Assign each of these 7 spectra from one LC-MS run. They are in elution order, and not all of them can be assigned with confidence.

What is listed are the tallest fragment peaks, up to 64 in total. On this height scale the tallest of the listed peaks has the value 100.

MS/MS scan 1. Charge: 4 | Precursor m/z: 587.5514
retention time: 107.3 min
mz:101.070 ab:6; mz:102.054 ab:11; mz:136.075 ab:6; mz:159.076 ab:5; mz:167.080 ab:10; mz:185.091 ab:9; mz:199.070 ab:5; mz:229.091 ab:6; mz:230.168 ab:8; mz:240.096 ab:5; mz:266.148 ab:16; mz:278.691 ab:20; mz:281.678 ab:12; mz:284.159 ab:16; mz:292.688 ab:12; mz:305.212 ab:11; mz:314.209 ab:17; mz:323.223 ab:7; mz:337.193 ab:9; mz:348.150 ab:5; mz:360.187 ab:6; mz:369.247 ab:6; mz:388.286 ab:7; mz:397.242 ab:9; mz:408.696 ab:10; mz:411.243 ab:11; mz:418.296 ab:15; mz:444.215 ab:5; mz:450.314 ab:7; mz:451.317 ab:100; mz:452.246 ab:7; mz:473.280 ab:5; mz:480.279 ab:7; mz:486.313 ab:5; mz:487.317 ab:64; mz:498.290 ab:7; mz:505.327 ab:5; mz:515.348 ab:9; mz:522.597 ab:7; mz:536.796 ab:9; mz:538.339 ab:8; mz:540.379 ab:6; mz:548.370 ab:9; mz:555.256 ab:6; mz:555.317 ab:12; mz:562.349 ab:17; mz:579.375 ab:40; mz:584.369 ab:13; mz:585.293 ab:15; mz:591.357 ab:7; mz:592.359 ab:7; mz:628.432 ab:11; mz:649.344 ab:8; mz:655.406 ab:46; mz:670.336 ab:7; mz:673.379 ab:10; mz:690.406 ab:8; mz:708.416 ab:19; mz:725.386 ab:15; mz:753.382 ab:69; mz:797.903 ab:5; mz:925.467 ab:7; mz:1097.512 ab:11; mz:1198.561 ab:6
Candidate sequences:
* [TMTpro]-LS[Phospho]PAPSVLTGDGC[Carbamidomethyl]EQK[TMTpro]: 0.99
Modifications: a TMTpro tag on the N-terminus, phosphorylation on S2, carbamidomethylation on C13 and a TMTpro tag on K16
Fragment assignments: Imm-Q = 101.070, Imm-E = 102.054, internal TG = 159.076, internal PS-H2O = 167.080, internal PS = 185.091, internal PAP = 266.148, y2-NH3(2+) = 281.678, internal PSV = 284.159, tag ion = 305.212, internal PSVL = 397.242, b1 = 418.296, y1 = 451.317, internal PAPSV = 452.246, b2-H3PO4 = 487.317, internal PSVLT = 498.290, y2-NH3 = 562.349, y2 = 579.375, b3-H3PO4 = 584.369, b2 = 585.293, b4-H3PO4 = 655.406, y3-H2O = 690.406, y3 = 708.416, a4 = 725.386, b4 = 753.382, y12(2+) = 797.903, y5 = 925.467, y7 = 1097.512, y8 = 1198.561

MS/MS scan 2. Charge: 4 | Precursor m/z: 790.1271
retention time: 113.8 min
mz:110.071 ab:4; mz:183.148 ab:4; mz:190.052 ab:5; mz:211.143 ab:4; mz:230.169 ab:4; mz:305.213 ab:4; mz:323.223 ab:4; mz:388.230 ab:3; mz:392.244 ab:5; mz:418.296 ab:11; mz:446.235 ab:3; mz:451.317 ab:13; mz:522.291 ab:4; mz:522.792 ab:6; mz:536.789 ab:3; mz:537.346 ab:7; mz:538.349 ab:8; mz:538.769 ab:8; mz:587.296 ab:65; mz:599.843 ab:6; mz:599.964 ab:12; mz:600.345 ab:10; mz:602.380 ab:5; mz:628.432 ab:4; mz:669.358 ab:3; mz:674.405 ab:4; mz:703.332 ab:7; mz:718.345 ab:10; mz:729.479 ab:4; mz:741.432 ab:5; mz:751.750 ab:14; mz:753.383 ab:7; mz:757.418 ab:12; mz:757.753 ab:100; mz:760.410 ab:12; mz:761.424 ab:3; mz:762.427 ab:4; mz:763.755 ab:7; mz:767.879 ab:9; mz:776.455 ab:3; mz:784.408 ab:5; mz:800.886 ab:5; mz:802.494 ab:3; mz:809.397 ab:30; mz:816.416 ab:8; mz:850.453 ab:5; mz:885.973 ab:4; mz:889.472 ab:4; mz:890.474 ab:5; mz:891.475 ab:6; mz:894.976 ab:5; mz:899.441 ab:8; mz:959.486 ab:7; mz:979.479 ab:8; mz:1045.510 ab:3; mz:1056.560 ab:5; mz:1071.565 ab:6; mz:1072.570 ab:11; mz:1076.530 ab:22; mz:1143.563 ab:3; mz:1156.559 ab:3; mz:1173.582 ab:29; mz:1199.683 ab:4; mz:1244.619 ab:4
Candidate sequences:
* [TMTpro]-SPLLSAS[Phospho]HSGNVT[Phospho]PTAPPYLQESSPR: 0.45
* [TMTpro]-SPLLSASHS[Phospho]GNVT[Phospho]PTAPPYLQESSPR: 0.45
Fragment assignments, assuming the first: Imm-H = 110.071, tag ion = 305.213, b1 = 392.244, y4 = 446.235, y9(2+) = 538.769, y10(2+) = 587.296, b3 = 602.380, b11-H3PO4(2+) = 669.358, y6 = 703.332, b11(2+) = 718.345, b12(2+) = 767.879, b5 = 802.494, b13-H3PO4(2+) = 809.397, y7 = 816.416, y8 = 979.479, y9 = 1076.530, y10-NH3 = 1156.559, y10 = 1173.582, y11 = 1244.619

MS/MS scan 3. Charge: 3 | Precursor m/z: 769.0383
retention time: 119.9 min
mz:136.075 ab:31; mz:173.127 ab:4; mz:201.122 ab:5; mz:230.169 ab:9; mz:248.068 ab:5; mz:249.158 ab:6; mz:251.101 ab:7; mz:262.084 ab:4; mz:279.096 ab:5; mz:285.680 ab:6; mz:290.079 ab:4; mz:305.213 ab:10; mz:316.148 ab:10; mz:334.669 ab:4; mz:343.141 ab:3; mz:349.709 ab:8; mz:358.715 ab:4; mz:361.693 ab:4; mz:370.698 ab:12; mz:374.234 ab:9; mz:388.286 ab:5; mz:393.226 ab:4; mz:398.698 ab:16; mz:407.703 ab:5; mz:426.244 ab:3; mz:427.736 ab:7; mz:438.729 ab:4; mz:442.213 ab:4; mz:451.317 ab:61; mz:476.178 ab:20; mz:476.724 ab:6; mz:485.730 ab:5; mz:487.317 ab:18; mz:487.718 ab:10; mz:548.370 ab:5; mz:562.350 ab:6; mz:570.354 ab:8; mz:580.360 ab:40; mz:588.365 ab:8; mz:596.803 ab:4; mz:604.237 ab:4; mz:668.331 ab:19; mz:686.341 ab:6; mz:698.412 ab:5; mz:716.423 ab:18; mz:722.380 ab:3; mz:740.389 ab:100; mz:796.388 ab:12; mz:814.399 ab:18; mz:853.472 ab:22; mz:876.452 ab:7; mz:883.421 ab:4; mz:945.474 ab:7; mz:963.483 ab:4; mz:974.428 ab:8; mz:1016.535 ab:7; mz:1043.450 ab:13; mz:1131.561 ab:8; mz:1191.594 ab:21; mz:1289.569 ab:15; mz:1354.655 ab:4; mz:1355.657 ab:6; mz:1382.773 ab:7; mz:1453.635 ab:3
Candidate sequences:
* [TMTpro]-S[Phospho]LTQC[Carbamidomethyl]SLDYIC[Carbamidomethyl]EK[TMTpro]: 0.99
Modifications: a TMTpro tag on the N-terminus, phosphorylation on S1, carbamidomethylation on C5, carbamidomethylation on C11 and a TMTpro tag on K13
Fragment assignments: Imm-Y = 136.075, internal SL-CO = 173.127, internal SL = 201.122, internal C[Carbamidomethyl]S = 248.068, internal DY-CO = 251.101, internal C[Carbamidomethyl]E-CO = 262.084, internal DY = 279.096, internal C[Carbamidomethyl]E = 290.079, tag ion = 305.213, internal SLD = 316.148, y3-H2O(2+) = 361.693, y3(2+) = 370.698, y1 = 451.317, internal C[Carbamidomethyl]SLD = 476.178, b2-H3PO4 = 487.317, y2-H2O = 562.350, y2 = 580.360, b3-H3PO4 = 588.365, b3-H2O = 668.331, b3 = 686.341, b4-H3PO4 = 716.423, y3-H2O = 722.380, y3 = 740.389, b4-H2O = 796.388, b4 = 814.399, y4 = 853.472, b5-H3PO4 = 876.452, b6-H3PO4 = 963.483, b5 = 974.428, y5 = 1016.535, b6-H2O = 1043.450, y6 = 1131.561, b8-H3PO4 = 1191.594, b8 = 1289.569, b9-H3PO4 = 1354.655, b9-H3PO4 13C = 1355.657

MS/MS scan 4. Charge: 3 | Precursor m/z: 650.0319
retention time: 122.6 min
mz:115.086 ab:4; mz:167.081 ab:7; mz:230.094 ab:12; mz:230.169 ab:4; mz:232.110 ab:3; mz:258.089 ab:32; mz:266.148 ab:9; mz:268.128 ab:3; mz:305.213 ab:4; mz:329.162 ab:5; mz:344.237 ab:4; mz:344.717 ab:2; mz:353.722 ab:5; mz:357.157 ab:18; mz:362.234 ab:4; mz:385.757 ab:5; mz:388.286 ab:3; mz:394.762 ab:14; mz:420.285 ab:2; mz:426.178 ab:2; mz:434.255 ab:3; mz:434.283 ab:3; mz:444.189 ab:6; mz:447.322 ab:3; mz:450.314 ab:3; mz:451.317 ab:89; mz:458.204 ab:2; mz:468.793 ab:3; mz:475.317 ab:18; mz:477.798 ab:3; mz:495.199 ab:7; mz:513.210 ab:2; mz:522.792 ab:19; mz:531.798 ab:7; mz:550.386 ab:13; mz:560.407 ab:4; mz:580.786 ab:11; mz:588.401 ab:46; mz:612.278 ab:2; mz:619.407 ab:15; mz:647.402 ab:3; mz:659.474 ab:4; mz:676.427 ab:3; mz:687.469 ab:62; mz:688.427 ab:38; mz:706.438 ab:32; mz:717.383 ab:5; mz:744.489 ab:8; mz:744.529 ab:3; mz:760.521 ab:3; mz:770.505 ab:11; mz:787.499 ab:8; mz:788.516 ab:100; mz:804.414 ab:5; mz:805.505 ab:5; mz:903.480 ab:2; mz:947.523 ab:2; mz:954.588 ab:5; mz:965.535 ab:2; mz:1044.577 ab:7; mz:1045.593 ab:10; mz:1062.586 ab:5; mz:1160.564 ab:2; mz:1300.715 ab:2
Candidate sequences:
* [TMTpro]-GLLVTPC[Carbamidomethyl]VSS[Phospho]VK[TMTpro]: 0.99
Modifications: a TMTpro tag on the N-terminus, carbamidomethylation on C7, phosphorylation on S10 and a TMTpro tag on K12
Fragment assignments: internal PC[Carbamidomethyl]-CO = 230.094, internal PC[Carbamidomethyl] = 258.089, tag ion = 305.213, y4-H3PO4(2+) = 353.722, internal PC[Carbamidomethyl]V = 357.157, b1 = 362.234, internal PC[Carbamidomethyl]VS = 444.189, a2 = 447.322, y1 = 451.317, internal VTPC[Carbamidomethyl] = 458.204, b2 = 475.317, y7-H3PO4(2+) = 531.798, y2 = 550.386, a3 = 560.407, y7(2+) = 580.786, b3 = 588.401, y3-H3PO4 = 619.407, a4 = 659.474, b4 = 687.469, y4-H3PO4 = 706.438, y3 = 717.383, a5 = 760.521, b5-H2O = 770.505, b5 = 788.516, y4 = 804.414, y5-H3PO4 = 805.505, y5 = 903.480, y6-H3PO4 = 965.535, b7 = 1045.593, y7-H3PO4 = 1062.586, y7 = 1160.564, b10-H3PO4 = 1300.715

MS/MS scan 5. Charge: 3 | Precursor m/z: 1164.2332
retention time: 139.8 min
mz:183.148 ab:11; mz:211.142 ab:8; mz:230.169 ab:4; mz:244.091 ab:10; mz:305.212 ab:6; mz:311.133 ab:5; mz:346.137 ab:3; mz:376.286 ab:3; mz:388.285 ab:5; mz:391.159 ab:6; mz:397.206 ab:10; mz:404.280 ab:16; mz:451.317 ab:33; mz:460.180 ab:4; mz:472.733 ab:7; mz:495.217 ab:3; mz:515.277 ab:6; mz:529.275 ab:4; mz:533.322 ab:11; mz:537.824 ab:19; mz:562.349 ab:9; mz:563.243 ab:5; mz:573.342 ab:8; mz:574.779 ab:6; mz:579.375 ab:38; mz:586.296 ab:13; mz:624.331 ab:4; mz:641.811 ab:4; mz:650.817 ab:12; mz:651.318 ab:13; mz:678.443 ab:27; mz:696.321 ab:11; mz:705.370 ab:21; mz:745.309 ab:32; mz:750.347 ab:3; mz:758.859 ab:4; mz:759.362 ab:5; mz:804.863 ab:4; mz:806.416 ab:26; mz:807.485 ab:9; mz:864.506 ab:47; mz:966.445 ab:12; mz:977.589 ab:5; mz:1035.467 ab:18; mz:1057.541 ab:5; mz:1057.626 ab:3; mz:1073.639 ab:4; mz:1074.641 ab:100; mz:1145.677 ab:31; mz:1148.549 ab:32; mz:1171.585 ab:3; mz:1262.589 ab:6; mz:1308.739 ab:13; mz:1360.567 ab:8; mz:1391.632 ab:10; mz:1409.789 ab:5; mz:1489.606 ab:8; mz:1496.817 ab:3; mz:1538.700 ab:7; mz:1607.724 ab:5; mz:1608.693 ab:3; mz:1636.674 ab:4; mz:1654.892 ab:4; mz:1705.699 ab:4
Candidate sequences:
* [TMTpro]-VEGDTC[Carbamidomethyl]S[Phospho]LNEFSITGSTYAPIGEVQK[TMTpro]: 0.99
Modifications: a TMTpro tag on the N-terminus, carbamidomethylation on C6, phosphorylation on S7 and a TMTpro tag on K26
Fragment assignments: internal PI-CO = 183.148, internal PI = 211.142, internal NE = 244.091, tag ion = 305.212, a1 = 376.286, internal NEF = 391.159, internal PIGE = 397.206, b1 = 404.280, y1 = 451.317, b2 = 533.322, y7(2+) = 537.824, a3 = 562.349, y8(2+) = 573.342, y2 = 579.375, internal PIGEVQ = 624.331, y3 = 678.443, b4 = 705.370, b5 = 806.416, y4 = 807.485, y5 = 864.506, b6 = 966.445, y6 = 977.589, b7-H3PO4 = 1035.467, y17-NH3(2+) = 1057.541, y7 = 1074.641, y8 = 1145.677, b8-H3PO4 = 1148.549, b9-H3PO4 = 1262.589, y9 = 1308.739, b9 = 1360.567, b10-H3PO4 = 1391.632, y10 = 1409.789, b10 = 1489.606, y11 = 1496.817, b11-H3PO4 = 1538.700, a11 = 1608.693, b11 = 1636.674, y13 = 1654.892, b12-H2O = 1705.699

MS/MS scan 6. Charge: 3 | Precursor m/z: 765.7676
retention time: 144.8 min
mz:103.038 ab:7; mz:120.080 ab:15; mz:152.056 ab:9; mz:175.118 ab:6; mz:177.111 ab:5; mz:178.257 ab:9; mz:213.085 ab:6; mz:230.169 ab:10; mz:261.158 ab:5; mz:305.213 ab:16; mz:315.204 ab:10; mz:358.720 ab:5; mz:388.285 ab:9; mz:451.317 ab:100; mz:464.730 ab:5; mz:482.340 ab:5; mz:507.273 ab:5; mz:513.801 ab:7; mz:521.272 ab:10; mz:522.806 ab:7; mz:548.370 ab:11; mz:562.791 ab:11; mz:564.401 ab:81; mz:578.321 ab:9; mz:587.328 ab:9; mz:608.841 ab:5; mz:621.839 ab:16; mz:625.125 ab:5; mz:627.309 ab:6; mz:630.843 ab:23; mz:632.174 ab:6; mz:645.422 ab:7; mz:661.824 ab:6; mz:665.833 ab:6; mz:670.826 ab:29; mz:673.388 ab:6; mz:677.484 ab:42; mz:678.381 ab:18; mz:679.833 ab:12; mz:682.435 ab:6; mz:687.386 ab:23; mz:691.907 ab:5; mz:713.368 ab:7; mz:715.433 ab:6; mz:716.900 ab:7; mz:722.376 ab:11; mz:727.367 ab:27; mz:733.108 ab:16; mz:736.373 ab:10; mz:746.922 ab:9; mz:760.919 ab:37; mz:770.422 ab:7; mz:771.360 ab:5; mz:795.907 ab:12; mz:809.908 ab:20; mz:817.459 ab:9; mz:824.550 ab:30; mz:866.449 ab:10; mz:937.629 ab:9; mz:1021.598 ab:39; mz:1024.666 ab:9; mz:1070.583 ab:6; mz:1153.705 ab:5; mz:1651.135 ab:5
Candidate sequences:
* [TMTpro]-RVS[Phospho]SGGLTESLFILK[TMTpro]: 0.85
* [TMTpro]-RVSS[Phospho]GGLTESLFILK[TMTpro]: 0.10
Modifications: a TMTpro tag on the N-terminus, phosphorylation on S3 and a TMTpro tag on K15
Fragment assignments, assuming the first: Imm-F = 120.080, internal LF = 261.158, tag ion = 305.213, b3-H3PO4(2+) = 315.204, b4-H3PO4(2+) = 358.720, y1 = 451.317, b6(2+) = 464.730, b7(2+) = 521.272, b8-H3PO4(2+) = 522.806, b8-H2O(2+) = 562.791, y2 = 564.401, b9-H3PO4(2+) = 587.328, b9-H2O(2+) = 627.309, b10-H3PO4(2+) = 630.843, b10-H2O(2+) = 670.826, y3 = 677.484, b10(2+) = 679.833, b11-H3PO4(2+) = 687.386, b11-H2O(2+) = 727.367, p-H3PO4(3+) = 733.108, b11(2+) = 736.373, b12-H3PO4(2+) = 760.919, b12(2+) = 809.908, b13-H3PO4(2+) = 817.459, y4 = 824.550, b13(2+) = 866.449, y5 = 937.629, y6 = 1024.666, y7 = 1153.705

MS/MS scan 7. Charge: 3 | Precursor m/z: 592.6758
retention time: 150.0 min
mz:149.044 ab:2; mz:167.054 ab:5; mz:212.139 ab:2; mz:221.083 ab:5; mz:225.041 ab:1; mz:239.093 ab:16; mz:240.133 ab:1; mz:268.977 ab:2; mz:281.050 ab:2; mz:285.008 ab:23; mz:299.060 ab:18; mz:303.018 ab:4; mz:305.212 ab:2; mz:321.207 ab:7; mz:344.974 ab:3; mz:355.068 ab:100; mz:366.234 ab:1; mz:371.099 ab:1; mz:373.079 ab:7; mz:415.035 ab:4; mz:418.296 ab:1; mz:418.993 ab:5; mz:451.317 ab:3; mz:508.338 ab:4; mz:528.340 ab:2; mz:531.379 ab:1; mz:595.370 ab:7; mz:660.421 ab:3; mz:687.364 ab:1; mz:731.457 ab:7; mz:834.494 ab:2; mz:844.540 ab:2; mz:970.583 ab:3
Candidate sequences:
* [TMTpro]-LLEAIGS[Phospho]LSGK[TMTpro]: 0.90
Modifications: a TMTpro tag on the N-terminus, phosphorylation on S7 and a TMTpro tag on K11
Fragment assignments: tag ion = 305.212, b1 = 418.296, y1 = 451.317, y2 = 508.338, b2 = 531.379, y3 = 595.370, b3 = 660.421, b4 = 731.457, y6-H3PO4 = 834.494, b5 = 844.540, b7-H3PO4 = 970.583

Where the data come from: Phosphoproteomics runs (pSer/pThr/pTyr) of TMT-labelled multiplexed samples, acquired in several TMT batches, each fractionated before LC-MS. Sample details: fraction: 1. Proteins were cut into peptides with trypsin. Tandem mass spectra were obtained by HCD.